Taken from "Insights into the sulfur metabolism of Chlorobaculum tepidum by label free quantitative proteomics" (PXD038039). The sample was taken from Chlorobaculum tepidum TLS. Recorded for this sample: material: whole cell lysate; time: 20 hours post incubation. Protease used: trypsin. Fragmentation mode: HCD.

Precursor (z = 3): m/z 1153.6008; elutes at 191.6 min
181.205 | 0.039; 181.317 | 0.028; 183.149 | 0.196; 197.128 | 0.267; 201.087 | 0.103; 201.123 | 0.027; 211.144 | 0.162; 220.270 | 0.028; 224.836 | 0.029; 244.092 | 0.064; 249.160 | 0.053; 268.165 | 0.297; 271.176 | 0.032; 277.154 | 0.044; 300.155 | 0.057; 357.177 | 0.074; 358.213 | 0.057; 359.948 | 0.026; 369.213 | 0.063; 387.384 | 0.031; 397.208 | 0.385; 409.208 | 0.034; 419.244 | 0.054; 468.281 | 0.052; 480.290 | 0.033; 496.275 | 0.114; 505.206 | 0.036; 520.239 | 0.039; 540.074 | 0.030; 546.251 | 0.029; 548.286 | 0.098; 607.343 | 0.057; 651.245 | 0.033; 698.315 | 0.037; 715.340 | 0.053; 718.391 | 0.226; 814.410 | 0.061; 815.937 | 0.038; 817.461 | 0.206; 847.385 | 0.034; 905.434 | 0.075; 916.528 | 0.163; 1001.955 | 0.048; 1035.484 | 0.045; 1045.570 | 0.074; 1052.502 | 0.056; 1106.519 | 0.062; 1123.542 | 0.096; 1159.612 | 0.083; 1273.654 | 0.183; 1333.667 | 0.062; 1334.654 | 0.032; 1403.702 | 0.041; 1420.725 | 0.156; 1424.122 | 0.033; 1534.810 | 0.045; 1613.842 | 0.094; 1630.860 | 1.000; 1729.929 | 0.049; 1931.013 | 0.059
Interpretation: YIDQINSAFAPIPVAEVPLFNNEVVGLEMLR (prob. 99%)
Modifications: none; Monoisotopic mass: 3457.7956 Da; Explained intensity: 86%; Taxon: Chlorobaculum tepidum; Measured neutral mass: 3457.781 Da; Residues whose order the peaks leave open: Y1-I2, D3-Q4, I5-A8, P11-I12, P13-E16, P18-L19, G26-L27, M29-R31
Labelled peaks: y14 at 1630.860; internal PVAE at 397.208; internal PVA at 268.165; internal PV at 197.128; y6 at 718.391; y7 at 817.461; internal PI-CO at 183.149; y11 at 1273.654; y8 at 916.528; internal PI at 211.144; y12 at 1420.725; internal PVAEV at 496.275; internal AE at 201.087; y4 at 548.286; b10 at 1123.542; y14-NH3 at 1613.842; y10 at 1159.612; b8 at 905.434; internal IDQ at 357.177; y9 at 1045.570; internal DQ at 244.092; b12 at 1333.667; b10-NH3 at 1106.519; internal PIPVAE at 607.343; internal VAE at 300.155; internal PLF at 358.213; b9 at 1052.502; y3 at 419.244; a2 at 249.160; internal PLFNNE at 715.340; y15 at 1729.929; b9-NH3 at 1035.484; b2 at 277.154; y12-NH3 at 1403.702; b4 at 520.239; y14++ at 815.937; internal FNNE at 505.206; y2-NH3 at 271.176